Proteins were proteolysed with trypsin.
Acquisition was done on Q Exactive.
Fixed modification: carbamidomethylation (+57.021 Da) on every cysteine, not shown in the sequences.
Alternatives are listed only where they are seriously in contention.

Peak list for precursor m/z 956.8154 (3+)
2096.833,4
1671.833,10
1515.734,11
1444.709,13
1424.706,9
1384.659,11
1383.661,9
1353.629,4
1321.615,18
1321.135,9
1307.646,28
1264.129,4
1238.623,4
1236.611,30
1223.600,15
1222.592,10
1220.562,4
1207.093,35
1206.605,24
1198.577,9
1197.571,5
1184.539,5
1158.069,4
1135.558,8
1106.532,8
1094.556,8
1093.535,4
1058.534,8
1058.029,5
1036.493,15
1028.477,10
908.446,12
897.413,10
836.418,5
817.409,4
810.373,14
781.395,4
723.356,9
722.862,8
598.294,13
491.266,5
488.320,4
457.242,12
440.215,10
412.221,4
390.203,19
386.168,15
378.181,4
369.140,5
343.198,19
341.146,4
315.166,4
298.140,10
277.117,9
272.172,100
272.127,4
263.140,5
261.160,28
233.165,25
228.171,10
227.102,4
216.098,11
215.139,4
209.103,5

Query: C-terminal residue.
R, that is, arginine.

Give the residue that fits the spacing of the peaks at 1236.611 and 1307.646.
The spacing of 71.035 matches alanine (A), whose residue mass is 71.037.

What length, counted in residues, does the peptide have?
26 residues in total.

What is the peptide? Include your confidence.
VKDNPEAMAQLGVAHATVQCMELLSR
Estimated confidence: 0.99
Close rivals: none

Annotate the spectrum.
228.171 → b(2)
298.140 → internal PEA
341.146 → internal NPE
343.198 → b(3)
440.215 → b(4)-NH3
457.242 → b(4)
488.320 → y(4)
722.862 → y(12)^2
781.395 → b(15)^2
836.418 → y(15)^2
908.446 → y(7)
1036.493 → y(8)
1058.029 → y(19)^2
1058.534 → y(19)^2 13C
1135.558 → y(9)
1158.069 → y(21)^2
1206.605 → y(22)^2
1236.611 → y(10)
1307.646 → y(11)
1321.135 → y(24)^2
1424.706 → b(14)
1444.709 → y(12)
1515.734 → y(13)
1671.833 → y(15)

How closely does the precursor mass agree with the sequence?
The calculated m/z comes out at 956.8103, for an error of +5.3 ppm.